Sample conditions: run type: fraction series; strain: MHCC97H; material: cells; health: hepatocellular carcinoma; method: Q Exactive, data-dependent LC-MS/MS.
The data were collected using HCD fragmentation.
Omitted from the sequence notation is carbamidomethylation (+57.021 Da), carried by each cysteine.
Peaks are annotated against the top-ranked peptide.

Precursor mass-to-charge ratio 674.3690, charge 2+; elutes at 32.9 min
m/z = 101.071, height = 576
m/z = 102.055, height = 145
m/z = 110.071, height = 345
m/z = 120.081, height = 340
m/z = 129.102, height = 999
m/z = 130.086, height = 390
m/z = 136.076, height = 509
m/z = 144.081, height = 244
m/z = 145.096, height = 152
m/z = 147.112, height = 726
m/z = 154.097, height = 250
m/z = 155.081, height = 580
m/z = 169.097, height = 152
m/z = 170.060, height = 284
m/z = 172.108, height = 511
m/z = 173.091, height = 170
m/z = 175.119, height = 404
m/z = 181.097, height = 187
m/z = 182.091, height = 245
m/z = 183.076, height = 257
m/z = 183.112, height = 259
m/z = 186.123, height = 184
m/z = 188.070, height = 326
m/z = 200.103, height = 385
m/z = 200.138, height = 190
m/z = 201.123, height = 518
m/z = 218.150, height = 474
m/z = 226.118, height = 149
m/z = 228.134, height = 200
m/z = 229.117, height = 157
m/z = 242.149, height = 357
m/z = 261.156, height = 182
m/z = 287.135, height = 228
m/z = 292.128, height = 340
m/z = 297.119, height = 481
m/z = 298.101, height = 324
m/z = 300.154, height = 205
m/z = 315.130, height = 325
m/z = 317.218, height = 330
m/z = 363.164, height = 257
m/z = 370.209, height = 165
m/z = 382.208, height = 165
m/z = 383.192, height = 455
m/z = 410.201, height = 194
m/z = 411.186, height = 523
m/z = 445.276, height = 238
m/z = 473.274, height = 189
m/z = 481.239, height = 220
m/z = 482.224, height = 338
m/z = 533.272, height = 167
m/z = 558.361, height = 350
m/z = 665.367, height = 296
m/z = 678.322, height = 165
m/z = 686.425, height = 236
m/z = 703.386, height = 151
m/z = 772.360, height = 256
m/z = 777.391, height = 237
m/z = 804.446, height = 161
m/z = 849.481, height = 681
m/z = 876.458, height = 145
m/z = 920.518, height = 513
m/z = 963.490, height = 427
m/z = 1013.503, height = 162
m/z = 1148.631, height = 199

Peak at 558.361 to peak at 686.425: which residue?
With a residue mass of 128.059, glutamine (Q) matches the gap of 128.064.

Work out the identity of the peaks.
[(147.112, "y1 +K"), (218.150, "y2 +A"), (317.218, "y3 +V"), (445.276, "y4 +Q"), (558.361, "y5 +L"), (686.425, "y6 +Q"), (849.481, "y7 +Y"), (920.518, "y8 +A"), (1148.631, "y10 +DL"), (200.103, "b2 +QA"), (315.130, "b3 +D"), (129.102, "y1-H2O"), (130.086, "y1-NH3"), (200.138, "y2-H2O"), (201.123, "y2-NH3"), (182.091, "b2-H2O"), (183.076, "b2-NH3"), (297.119, "b3-H2O"), (298.101, "b3-NH3"), (410.201, "b4-H2O"), (411.186, "b4-NH3"), (481.239, "b5-H2O"), (482.224, "b5-NH3"), (772.360, "b7-H2O"), (1013.503, "b9-H2O"), (101.071, "a1"), (172.108, "a2"), (287.135, "a3"), (665.367, "parent-H2O^2"), (228.134, "QV internal"), (229.117, "DL internal"), (242.149, "QL internal"), (292.128, "YQ internal"), (300.154, "ADL internal"), (363.164, "AYQ internal"), (370.209, "QLQ internal"), (533.272, "YQLQ internal"), (136.076, "Y immonium")]

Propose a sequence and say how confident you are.
- QADLAYQLQVAK (0.99)

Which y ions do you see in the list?
y1, y2, y3, y4, y5, y6, y7, y8 and y10.

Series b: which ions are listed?
b2 and b3.